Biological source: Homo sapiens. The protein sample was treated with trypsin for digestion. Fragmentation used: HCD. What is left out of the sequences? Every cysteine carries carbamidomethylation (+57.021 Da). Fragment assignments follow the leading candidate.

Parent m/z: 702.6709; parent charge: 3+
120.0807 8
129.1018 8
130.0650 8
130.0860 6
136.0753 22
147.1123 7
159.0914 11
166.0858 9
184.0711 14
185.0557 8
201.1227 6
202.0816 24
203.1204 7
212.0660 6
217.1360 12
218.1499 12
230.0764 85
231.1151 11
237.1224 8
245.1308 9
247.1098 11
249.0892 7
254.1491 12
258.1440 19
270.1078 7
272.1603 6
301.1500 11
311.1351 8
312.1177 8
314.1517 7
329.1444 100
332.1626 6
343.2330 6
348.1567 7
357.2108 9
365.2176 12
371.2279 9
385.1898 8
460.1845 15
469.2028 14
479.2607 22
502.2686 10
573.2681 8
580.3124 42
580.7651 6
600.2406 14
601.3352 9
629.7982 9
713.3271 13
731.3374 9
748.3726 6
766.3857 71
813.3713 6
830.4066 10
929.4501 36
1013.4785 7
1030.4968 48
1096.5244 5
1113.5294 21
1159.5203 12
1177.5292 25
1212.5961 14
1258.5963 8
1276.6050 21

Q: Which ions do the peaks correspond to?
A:
120.0807 F immonium
129.1018 y(1)-H2O+
130.0860 y(1)-NH3+
136.0753 Y immonium
147.1123 y(1)+
159.0914 W immonium
201.1227 y(2)-NH3+
202.0816 a(2)+
203.1204 internal VM-CO
212.0660 b(2)-H2O+
217.1360 internal ML-CO
218.1499 y(2)+
230.0764 b(2)+
231.1151 internal VM
245.1308 internal ML
247.1098 internal VM(+15.99)
249.0892 internal M(+15.99)T
254.1491 internal LSA-H2O
258.1440 internal SAV
272.1603 internal LSA
301.1500 a(3)+
311.1351 b(3)-H2O+
312.1177 b(3)-NH3+
314.1517 internal MLS-H2O
329.1444 b(3)+
332.1626 internal MLS
348.1567 internal VM(+15.99)T
357.2108 internal SAVV
365.2176 y(3)+
371.2279 internal LSAV
460.1845 b(4)+
479.2607 y(4)+
573.2681 b(5)+
580.3124 y(5)+
629.7982 y(10)-H2O++
713.3271 b(7)-H2O+
731.3374 b(7)+
748.3726 y(6)-H2O+
766.3857 y(6)+
813.3713 b(8)-NH3+
830.4066 b(8)+
929.4501 y(7)+
1013.4785 y(8)-NH3+
1030.4968 y(8)+
1113.5294 y(9)-CH4SO+
1159.5203 y(9)-H2O+
1177.5292 y(9)+
1212.5961 y(10)-CH4SO+
1258.5963 y(10)-H2O+
1276.6050 y(10)+

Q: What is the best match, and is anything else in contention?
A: NDVMLSAVVM(+15.99)TYWTNFAK
Confidence in the match: very high, 99%